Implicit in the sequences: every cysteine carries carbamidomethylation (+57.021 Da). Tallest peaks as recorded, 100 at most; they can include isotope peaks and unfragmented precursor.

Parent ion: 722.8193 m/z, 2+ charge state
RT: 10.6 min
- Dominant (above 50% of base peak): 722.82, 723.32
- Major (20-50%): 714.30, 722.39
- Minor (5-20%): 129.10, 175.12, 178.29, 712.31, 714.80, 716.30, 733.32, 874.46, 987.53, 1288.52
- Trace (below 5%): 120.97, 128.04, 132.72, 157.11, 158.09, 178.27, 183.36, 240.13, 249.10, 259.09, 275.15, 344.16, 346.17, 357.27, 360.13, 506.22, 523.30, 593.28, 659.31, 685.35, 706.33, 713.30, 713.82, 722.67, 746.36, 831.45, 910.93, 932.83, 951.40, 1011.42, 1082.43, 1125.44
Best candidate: RYNPSDSMMSTR
Certainty: 99%
Calculated monoisotopic mass: 1443.6235 Da
Precursor mass error: +0.4 ppm
Share of listed intensity explained: 66%
Bond coverage: 6 of 11
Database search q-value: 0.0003
Taxon: Mus musculus
Measured neutral mass: 1443.624 Da
Residues whose order the peaks leave open: Y2-N3, P4-D6, S7-M8, S10-T11
Peaks accounted for: y1 = 175.12 | y6 = 712.31 | y9 = 1011.42 | y9++ = 506.22 | y11 = 1288.52 | b6 = 733.32 | b8 = 951.40 | b9 = 1082.43 | y1-H2O = 157.11 | y1-NH3 = 158.09 | y3-NH3 = 346.17 | b6-NH3 = 716.30 | parent-H2O++ = 713.82 | parent-NH3++ = 714.30 | parent++ = 722.82 | parent-NH3++ isotope = 714.80 | parent++ isotope = 723.32

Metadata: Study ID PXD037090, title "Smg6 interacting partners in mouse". This sample is of Mus musculus origin. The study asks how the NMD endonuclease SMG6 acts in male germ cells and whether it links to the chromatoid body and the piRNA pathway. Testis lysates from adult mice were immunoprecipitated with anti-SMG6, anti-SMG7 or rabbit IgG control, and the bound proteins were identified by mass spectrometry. The sample: material: chromatoid body from testis; genotype: control (Smg6 floxed, Ngn3-Cre negative); extract: DDX4 immunoprecipitation (chromatoid body isolation). Enzymatic digestion was performed using trypsin. Instrument: LTQ Orbitrap Elite; fragmentation: HCD.